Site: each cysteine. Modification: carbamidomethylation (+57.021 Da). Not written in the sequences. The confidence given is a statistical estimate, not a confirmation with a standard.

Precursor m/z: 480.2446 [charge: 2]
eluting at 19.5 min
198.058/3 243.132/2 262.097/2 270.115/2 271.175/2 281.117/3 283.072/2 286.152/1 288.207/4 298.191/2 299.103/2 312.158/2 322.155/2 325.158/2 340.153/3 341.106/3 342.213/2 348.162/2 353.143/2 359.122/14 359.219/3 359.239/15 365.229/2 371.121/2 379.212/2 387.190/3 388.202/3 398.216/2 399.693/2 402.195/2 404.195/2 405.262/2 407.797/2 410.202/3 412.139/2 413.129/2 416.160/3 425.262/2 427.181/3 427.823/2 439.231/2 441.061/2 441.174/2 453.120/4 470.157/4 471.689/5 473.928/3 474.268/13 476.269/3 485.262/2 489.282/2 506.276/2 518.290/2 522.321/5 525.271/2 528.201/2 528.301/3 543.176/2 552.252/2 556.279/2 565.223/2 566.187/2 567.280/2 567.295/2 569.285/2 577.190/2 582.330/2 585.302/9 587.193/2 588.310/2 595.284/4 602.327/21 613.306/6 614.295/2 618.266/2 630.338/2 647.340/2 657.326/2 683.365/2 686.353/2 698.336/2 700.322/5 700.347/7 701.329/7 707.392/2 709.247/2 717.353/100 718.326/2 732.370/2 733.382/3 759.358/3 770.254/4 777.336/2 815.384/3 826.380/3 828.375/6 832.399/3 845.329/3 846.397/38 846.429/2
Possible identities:
* LEDQDALR	high, 99%
PTMs: none
Calculated mass: 958.4720 Da
Source protein: Phosphohydrolase, Icc family (CCNA_01216, A0A0H3C7L2)
Location: 199-206
Taxon: Caulobacter vibrioides
Precursor neutral mass: 958.475 Da
Stretches of unproven order: L7-R8
Ions assigned:
- y6, 717.35
- y7, 846.40
- y5, 602.33
- y3, 359.24
- int DQD, 359.12
- y4, 474.27
- y5-NH3, 585.30
- y6-NH3, 700.32
- y2, 288.21
- b3-H2O, 340.15
- y3-NH3, 342.21
- y2-NH3, 271.18
- b2, 243.13

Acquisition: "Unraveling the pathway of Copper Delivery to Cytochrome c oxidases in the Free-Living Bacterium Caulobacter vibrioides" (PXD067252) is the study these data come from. Organism(s): Caulobacter vibrioides NA1000. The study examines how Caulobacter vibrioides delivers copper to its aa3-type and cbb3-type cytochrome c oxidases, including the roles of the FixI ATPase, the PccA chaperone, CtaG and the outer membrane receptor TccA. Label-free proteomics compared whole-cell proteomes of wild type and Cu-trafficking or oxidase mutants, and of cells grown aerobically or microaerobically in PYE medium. Recorded for this sample: strain: NA1000; material: whole cells. The protein sample was treated with trypsin for digestion. Data acquired on timsTOF Pro.